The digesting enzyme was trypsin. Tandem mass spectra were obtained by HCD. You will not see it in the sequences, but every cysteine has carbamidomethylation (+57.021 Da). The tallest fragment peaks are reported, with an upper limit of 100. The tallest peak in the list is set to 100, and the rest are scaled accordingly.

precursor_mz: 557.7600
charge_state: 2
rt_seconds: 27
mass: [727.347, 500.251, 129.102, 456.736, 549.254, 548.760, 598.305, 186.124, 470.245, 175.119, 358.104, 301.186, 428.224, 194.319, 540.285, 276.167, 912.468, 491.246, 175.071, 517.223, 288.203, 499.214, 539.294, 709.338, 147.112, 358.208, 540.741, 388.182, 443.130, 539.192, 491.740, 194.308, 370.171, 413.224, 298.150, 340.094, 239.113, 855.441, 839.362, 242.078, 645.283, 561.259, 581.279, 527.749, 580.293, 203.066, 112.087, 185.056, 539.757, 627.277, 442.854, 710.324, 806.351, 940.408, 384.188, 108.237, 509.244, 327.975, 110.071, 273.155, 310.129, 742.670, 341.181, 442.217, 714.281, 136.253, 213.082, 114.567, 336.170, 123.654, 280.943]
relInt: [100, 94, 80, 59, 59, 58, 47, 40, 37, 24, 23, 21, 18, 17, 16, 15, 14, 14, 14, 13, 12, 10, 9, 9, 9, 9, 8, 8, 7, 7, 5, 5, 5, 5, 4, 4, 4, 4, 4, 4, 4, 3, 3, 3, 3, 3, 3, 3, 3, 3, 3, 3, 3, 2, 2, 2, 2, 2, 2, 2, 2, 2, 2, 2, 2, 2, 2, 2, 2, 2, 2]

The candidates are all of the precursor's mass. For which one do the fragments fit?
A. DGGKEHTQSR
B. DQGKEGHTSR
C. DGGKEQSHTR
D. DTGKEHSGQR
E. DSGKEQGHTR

Answer: E

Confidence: 99%
What each peak is: 175.119 y1+ | 276.167 y2+ | 413.224 y3+ | 470.245 y4+ | 598.305 y5+ | 727.347 y6+ | 855.441 y7+ | 428.224 y7++ | 912.468 y8+ | 456.736 y8++ | 500.251 y9++ | 203.066 b2+ | 388.182 b4+ | 517.223 b5+ | 645.283 b6+ | 839.362 b8+ | 940.408 b9+ | 580.293 y5-H2O+ | 581.279 y5-NH3+ | 709.338 y6-H2O+ | 710.324 y6-NH3+ | 491.246 y9-H2O++ | 491.740 y9-NH3++ | 185.056 b2-H2O+ | 242.078 b3-H2O+ | 370.171 b4-H2O+ | 499.214 b5-H2O+ | 627.277 b6-H2O+ | 175.071 a2+ | 548.760 precursor-H2O++ | 549.254 precursor-NH3++ | 186.124 int. GK | 239.113 int. HT | 273.155 int. SGK | 110.071 immonium H | 112.087 immonium R-NH3